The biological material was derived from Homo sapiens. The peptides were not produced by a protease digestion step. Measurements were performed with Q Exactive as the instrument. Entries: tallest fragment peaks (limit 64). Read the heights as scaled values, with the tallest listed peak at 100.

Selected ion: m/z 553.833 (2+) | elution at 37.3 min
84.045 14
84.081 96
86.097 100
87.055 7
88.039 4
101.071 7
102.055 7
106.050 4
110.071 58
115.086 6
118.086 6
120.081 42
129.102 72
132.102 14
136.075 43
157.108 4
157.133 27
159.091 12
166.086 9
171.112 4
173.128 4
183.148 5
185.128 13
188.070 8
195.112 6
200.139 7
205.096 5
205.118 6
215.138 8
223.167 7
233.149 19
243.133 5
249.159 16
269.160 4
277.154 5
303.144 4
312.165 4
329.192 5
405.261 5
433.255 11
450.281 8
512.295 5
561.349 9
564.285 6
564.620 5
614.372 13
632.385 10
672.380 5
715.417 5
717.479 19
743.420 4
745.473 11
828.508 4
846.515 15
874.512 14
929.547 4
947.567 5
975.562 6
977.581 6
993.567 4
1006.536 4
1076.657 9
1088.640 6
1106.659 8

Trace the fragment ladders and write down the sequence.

With m/z 553.833 and charge 2+, the precursor has a neutral mass of 1105.651 Da.

b series | from N-terminus | start H+ (1.007):
b 433.255: +432.248 = an open gap
b 561.349: +128.094 = K
b 632.385: +71.036 = A
b 745.473: +113.088 = L/I
b 874.512: +129.039 = E
b 975.562: +101.050 = T
MH+ - H2O - last b ion: 113.09 = L/I

So far the sequence reads <432.248>KALETL, with masses in place of the unread parts. Any L could be I.

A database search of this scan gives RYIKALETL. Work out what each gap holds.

432.248 Da is RYI, whose residues add up to 432.249.
Its calculated mass is 1105.650 Da, and the precursor gives 1105.651.

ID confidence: 99%
Peaks accounted for:
ion	m/z
imm. E-H2O	84.045
imm. K-NH3	84.081
imm. L/I	86.097
imm. E	102.055
y1	132.102
imm. Y	136.075
y2-H2O	215.138
y2	233.149
b2-NH3	303.144
y6-NH3++	329.192
a3	405.261
b3	433.255
b4	561.349
b5-H2O	614.372
b5	632.385
a6	717.479
b6	745.473
a7	846.515
b7	874.512
a8	947.567
b8	975.562
p	1106.659